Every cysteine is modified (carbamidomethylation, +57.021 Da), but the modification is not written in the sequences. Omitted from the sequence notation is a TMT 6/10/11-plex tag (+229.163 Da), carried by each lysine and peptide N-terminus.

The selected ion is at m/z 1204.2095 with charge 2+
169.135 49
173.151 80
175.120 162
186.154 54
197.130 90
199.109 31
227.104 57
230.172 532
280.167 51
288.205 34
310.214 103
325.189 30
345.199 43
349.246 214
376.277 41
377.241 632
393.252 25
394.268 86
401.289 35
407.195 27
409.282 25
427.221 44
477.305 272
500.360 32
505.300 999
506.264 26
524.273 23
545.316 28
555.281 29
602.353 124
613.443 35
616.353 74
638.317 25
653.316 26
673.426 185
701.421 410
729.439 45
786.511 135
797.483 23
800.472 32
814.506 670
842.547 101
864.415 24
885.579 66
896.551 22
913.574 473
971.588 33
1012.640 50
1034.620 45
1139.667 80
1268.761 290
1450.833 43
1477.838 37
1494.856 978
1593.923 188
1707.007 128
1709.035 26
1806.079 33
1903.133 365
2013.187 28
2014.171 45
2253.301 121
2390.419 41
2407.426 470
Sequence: FQPVLVPEPTVEQTIVILR
Probability: 99%
Modifications: only the fixed ones
Formula: C110[13C]4H188N25[15N]O30
Mass error: -1.9 ppm
Intensity explained: 89%
Bond coverage: 14 of 18
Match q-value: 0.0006
Protein: ATP-dependent Clp protease ATP-binding subunit (clpC2, Q0K1F3)
Residues the ladder does not order: P7-E8, P9-V11, Q13-T14
Fragment assignments: int PV-CO (169.135) | y(1) (175.120) | int PV (197.130) | int PT (199.109) | int PE (227.104) | tag ion (230.172) | y(2) (288.205) | int PVL (310.214) | int QPV (325.189) | a(1) (349.246) | b(1) (377.241) | y(3) (401.289) | int PVLV (409.282) | int EPTV (427.221) | a(2) (477.305) | y(4) (500.360) | b(2) (505.300) | int PEPTV (524.273) | int PTVEQ (555.281) | b(3) (602.353) | y(5) (613.443) | int PEPTVE (653.316) | a(4) (673.426) | b(4) (701.421) | a(5) (786.511) | b(5)-NH3 (797.483) | b(5) (814.506) | y(7) (842.547) | a(6) (885.579) | b(6)-NH3 (896.551) | b(6) (913.574) | y(8) (971.588) | b(8) (1139.667) | y(11) (1268.761) | y(13)-NH3 (1477.838) | y(13) (1494.856) | y(14) (1593.923) | y(15) (1707.007) | y(16) (1806.079) | y(17) (1903.133) | y(18)-H2O (2013.187) | y(18)-NH3 (2014.171) | precursor (2407.426)

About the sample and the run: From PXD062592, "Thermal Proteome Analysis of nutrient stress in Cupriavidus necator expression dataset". The sample was obtained from Cupriavidus necator H16. The sample: strain: H16; material: cells. Digestion protease: trypsin. Instrument = Q Exactive. Processing: isotope clusters collapsed and converted to charge 1; other peaks left as measured.